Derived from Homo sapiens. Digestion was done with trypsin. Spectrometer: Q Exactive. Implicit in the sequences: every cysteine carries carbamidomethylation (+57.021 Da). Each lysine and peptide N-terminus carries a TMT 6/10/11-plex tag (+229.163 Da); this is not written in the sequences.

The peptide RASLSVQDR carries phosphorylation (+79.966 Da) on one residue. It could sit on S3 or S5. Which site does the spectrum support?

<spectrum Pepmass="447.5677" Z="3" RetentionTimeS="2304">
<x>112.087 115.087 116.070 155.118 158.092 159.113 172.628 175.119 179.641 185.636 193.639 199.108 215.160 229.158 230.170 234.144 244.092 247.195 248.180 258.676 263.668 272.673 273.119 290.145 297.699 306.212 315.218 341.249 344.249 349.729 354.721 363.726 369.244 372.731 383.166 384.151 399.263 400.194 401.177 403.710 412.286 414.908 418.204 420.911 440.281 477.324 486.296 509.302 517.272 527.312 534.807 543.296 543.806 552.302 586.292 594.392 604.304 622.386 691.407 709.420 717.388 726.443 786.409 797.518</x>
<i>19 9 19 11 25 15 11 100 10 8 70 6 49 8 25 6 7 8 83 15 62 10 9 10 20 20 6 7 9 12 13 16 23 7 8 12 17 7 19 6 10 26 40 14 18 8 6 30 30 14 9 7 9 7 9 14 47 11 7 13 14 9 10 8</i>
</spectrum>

S3 accounts for y5+ at 604.304 and y6+ at 717.388, which S5 cannot do. The location is S3: RAS[Phospho]LSVQDR.

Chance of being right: 99%
What each peak is: [(112.09, "Imm-R-NH3"), (158.09, "y1-NH3+"), (175.12, "y1+"), (193.64, "b1++"), (229.16, "b2++"), (230.17, "whole tag"), (244.09, "int QD"), (263.67, "b3-H3PO4++"), (273.12, "y2-NH3+"), (290.15, "y2+"), (363.73, "b5-H3PO4++"), (400.19, "y3-H2O+"), (401.18, "y3-NH3+"), (403.71, "b5-H2O++"), (414.91, "prec-H3PO4+++"), (418.20, "y3+"), (440.28, "b2-NH3+"), (517.27, "y4+"), (534.81, "b8-H3PO4++"), (586.29, "y5-H2O+"), (604.30, "y5+"), (717.39, "y6+"), (726.44, "b5-H3PO4+"), (786.41, "y7-H3PO4+")]